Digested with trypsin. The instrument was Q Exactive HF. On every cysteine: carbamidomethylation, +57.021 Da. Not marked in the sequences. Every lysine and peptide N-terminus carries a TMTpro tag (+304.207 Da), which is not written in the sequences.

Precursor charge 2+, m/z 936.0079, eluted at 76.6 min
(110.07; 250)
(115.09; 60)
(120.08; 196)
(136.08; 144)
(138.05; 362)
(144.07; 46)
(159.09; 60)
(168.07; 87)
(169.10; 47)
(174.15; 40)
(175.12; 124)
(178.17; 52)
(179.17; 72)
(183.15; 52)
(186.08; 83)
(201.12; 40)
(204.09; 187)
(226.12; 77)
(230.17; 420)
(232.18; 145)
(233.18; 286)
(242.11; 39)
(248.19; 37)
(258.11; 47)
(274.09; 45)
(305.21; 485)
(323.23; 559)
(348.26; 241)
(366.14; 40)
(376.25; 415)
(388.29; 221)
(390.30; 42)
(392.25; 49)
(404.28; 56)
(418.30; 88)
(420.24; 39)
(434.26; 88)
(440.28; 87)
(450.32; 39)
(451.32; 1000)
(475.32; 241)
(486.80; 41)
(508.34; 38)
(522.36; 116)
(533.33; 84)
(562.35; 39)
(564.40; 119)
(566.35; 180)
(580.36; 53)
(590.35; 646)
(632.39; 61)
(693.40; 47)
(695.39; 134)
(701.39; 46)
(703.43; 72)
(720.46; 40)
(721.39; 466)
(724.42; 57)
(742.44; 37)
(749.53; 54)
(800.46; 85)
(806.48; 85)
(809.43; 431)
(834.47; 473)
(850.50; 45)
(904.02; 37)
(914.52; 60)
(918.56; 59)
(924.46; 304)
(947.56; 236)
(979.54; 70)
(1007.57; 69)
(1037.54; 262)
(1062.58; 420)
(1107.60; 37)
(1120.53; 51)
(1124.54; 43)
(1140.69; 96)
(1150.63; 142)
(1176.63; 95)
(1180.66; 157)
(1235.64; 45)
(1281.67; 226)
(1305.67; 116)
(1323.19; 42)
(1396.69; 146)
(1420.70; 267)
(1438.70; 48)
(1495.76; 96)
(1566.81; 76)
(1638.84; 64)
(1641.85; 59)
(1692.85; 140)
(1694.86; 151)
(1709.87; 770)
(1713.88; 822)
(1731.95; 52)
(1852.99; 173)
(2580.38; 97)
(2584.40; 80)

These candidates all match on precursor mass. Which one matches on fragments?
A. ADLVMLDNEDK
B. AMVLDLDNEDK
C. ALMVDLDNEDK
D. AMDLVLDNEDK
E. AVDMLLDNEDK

Selected: E, AVDMLLDNEDK. For the b and y ions, the match counts are 15 for A, 14 for B, 14 for C, 14 for D and 20 for E.

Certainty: 99%
Peak assignments: 451.32 -> y1 +K, 566.35 -> y2 +D, 695.39 -> y3 +E, 809.43 -> y4 +N, 924.46 -> y5 +D, 1037.54 -> y6 +L, 1150.63 -> y7 +L, 1281.67 -> y8 +M, 1396.69 -> y9 +D, 1495.76 -> y10 +V, 376.25 -> b1 +A, 475.32 -> b2 +V, 590.35 -> b3 +D, 721.39 -> b4 +M, 834.47 -> b5 +L, 947.56 -> b6 +L, 1062.58 -> b7 +D, 1176.63 -> b8 +N, 1305.67 -> b9 +E, 1420.70 -> b10 +D, 348.26 -> a1, 562.35 -> a3, 693.40 -> a4, 806.48 -> a5, 305.21 -> cleaved tag